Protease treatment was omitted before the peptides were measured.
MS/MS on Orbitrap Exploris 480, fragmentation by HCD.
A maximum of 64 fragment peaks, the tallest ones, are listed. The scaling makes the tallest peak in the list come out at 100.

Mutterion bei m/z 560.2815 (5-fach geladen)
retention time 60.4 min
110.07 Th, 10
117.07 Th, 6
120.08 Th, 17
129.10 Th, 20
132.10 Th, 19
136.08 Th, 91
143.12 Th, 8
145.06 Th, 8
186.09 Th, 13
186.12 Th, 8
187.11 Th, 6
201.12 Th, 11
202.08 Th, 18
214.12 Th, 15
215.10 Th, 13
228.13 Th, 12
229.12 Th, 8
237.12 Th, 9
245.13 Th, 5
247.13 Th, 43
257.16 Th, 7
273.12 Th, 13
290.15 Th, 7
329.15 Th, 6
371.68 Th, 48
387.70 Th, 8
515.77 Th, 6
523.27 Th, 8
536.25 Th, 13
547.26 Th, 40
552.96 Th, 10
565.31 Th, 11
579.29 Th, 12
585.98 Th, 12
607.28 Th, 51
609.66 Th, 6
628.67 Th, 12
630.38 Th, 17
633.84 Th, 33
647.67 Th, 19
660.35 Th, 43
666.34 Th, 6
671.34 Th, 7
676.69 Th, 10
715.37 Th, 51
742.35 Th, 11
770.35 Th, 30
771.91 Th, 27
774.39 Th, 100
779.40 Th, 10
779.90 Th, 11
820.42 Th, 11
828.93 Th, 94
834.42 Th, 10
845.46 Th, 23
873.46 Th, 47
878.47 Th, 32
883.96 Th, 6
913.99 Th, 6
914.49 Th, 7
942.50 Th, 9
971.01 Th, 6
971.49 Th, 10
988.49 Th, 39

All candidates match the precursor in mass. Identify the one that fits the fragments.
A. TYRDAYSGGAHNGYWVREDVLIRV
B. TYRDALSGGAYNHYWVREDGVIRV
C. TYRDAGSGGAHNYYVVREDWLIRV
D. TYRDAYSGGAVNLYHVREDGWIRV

D. Ion matches (b and y): 12 for A, 2 for B, 2 for C and 21 for D.

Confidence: high
Annotated peaks: 630.38: y5; 515.77: y8^2+; 565.31: y9^2+; 633.84: y10^2+; 715.37: y11^2+; 771.91: y12^2+; 828.93: y13^2+; 552.96: y13^3+; 878.47: y14^2+; 585.98: y14^3+; 913.99: y15^2+; 609.66: y15^3+; 942.50: y16^2+; 628.67: y16^3+; 971.01: y17^2+; 647.67: y17^3+; 676.69: y18^3+; 536.25: b4; 607.28: b5; 770.35: b6; 742.35: b20^3+; 257.16: y2-17; 820.42: y13-17^2+; 237.12: a2; 579.29: a5; 117.07: internal SG-28; 145.06: internal SG; 186.09: internal GGA; 186.12: internal VN-28; 202.08: internal SGG; 214.12: internal VN; 228.13: internal NL; 273.12: internal SGGA; 110.07: imm H; 136.08: imm Y; 914.49: y15^2+ isotope